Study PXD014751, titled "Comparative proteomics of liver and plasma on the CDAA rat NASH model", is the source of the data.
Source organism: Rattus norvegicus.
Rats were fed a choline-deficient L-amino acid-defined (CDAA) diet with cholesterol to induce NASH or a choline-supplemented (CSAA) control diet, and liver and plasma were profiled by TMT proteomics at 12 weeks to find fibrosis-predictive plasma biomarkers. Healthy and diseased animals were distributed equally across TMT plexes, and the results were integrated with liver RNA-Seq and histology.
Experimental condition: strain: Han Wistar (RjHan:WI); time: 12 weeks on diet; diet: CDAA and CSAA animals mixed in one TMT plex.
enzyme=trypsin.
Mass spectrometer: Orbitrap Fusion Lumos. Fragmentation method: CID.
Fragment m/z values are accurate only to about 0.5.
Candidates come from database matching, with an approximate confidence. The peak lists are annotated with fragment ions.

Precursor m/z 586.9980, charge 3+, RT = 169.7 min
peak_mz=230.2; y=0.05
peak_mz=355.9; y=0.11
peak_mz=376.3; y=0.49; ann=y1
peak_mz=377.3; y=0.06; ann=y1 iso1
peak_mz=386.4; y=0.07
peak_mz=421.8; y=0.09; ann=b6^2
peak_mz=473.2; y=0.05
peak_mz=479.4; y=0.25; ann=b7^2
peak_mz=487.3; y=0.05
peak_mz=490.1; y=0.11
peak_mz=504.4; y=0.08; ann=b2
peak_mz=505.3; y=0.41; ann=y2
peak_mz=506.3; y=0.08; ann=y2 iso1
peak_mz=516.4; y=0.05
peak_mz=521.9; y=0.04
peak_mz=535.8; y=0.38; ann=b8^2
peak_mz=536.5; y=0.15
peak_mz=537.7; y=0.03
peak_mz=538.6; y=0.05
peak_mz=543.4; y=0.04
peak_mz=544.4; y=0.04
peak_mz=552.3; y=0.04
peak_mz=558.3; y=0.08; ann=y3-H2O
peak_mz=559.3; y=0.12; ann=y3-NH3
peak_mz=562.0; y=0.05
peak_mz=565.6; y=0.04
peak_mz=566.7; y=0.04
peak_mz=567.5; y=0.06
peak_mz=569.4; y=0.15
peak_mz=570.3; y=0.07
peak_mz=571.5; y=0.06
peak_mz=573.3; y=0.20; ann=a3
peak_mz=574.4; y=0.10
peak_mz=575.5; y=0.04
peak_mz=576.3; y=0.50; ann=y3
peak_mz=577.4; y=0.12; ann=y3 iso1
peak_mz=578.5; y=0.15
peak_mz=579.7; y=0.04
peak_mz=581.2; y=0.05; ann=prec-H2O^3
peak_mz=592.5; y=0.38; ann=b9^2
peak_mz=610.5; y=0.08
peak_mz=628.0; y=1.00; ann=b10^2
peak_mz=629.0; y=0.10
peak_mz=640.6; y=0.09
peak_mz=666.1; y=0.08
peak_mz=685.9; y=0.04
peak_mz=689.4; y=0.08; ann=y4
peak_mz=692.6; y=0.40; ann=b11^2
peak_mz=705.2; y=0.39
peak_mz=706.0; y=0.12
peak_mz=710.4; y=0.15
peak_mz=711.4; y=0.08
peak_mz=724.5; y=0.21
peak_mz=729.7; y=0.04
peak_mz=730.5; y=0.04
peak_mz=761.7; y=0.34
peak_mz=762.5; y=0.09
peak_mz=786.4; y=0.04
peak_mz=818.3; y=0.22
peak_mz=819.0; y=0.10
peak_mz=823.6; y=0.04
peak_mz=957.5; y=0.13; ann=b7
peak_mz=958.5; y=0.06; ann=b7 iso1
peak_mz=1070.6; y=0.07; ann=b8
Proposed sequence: (tmt)-C(cam)NPGLADLIAEK(tmt) (99%)
Modified residues: a TMT 6/10/11-plex tag on the N-terminus, carbamidomethylation on C1 and a TMT 6/10/11-plex tag on K12 | Chemical formula: C71[13C]8H133N17[15N]2O23S | Intensity explained: 57% | Bond coverage: 7 of 11 | Protein: Glycogen phosphorylase, liver form (Pygl, P09811) | Position in protein: 496-507 | Cleavage: one end was not made by the enzyme